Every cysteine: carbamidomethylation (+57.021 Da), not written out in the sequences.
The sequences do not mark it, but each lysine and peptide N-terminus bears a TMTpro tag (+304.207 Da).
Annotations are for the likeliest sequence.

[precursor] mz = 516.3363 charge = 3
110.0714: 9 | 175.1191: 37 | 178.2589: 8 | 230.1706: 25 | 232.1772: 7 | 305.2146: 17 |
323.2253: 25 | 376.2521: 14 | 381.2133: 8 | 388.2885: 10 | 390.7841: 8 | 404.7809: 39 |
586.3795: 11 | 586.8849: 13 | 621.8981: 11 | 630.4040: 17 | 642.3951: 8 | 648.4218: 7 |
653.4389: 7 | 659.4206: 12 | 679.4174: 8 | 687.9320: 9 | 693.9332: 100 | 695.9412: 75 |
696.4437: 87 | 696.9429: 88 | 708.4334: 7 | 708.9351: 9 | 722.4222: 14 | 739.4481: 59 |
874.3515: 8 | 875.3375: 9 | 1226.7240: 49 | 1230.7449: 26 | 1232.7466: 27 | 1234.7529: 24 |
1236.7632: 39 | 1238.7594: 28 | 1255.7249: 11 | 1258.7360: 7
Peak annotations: 175.1191 (y1+) | 642.3951 (y6+) | 739.4481 (y7+) | 586.3795 (y8++) | 376.2521 (b1+) | 404.7809 (b2++) | 586.8849 (b6++) | 630.4040 (b7++) | 722.4222 (y7-NH3+) | 305.2146 (intact tag)
Rank 1: AKPPLGSLR
Estimated confidence: 0.99
Runners-up: none close
Formula: C58[13C]14H125N15[15N]4O17 | Mass error: +1.2 ppm | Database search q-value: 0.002 | Observed mass: 1545.987 Da | Order not shown by the fragments: P4-G6

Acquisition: The biological material was derived from Mus musculus. Sample conditions: material: heart. Protein digestion was performed with trypsin. Mass spectrometer Orbitrap Fusion Lumos, fragmentation HCD.